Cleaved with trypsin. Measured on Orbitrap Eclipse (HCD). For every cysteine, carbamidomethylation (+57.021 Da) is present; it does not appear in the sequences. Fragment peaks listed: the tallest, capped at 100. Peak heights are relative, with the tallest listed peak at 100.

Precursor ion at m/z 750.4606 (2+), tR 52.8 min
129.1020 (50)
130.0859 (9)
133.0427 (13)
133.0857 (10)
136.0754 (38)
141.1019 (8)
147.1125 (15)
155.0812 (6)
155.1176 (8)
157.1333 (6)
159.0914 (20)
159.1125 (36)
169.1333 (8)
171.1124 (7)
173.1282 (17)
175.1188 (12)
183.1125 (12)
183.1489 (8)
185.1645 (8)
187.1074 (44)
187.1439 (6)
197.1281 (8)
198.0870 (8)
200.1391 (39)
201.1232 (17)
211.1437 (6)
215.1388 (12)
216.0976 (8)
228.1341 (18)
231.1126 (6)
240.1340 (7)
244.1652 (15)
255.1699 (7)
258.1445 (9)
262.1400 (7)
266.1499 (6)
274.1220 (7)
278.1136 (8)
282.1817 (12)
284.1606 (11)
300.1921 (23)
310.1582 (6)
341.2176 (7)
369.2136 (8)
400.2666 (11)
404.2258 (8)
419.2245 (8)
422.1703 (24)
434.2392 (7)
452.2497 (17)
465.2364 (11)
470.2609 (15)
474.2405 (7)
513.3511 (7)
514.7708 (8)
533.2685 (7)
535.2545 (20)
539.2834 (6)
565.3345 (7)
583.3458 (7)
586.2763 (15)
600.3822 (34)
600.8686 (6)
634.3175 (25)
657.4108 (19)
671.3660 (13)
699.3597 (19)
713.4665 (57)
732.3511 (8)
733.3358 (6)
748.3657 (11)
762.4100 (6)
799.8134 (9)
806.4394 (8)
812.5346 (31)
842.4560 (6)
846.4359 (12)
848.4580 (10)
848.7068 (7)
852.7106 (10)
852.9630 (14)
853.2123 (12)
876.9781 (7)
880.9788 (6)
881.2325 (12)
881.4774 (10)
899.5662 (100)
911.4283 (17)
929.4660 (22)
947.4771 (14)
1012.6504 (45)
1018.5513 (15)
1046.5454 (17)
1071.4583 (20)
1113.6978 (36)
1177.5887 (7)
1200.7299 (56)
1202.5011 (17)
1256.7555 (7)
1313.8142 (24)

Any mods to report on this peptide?
No reportable modification.

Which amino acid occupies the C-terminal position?
Lysine, K.

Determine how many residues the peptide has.
Length: 14 residues.

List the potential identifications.
SVLSTLSVLSIRPK
Estimated probability: 99%

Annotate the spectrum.
* 129.1020 = y1-H2O
* 130.0859 = y1-NH3
* 147.1125 = y1
* 159.1125 = a2
* 173.1282 = int LS-CO
* 183.1125 = int LS-H2O
* 187.1074 = b2
* 187.1439 = int TL-CO
* 197.1281 = int TL-H2O
* 201.1232 = int LS
* 215.1388 = int TL
* 244.1652 = y2
* 282.1817 = b3-H2O
* 300.1921 = b3
* 369.2136 = b4-H2O
* 400.2666 = y3
* 470.2609 = b5-H2O
* 513.3511 = y4
* 583.3458 = b6-H2O
* 600.3822 = y5
* 600.8686 = y11^2+
* 657.4108 = y12^2+
* 713.4665 = y6
* 812.5346 = y7
* 899.5662 = y8
* 1012.6504 = y9
* 1113.6978 = y10
* 1200.7299 = y11
* 1256.7555 = b12
* 1313.8142 = y12

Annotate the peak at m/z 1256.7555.
m/z: 1256.7555 | Ion: b12 | Description: the first 12 residues (SVLSTLSVLSIR), charge 1+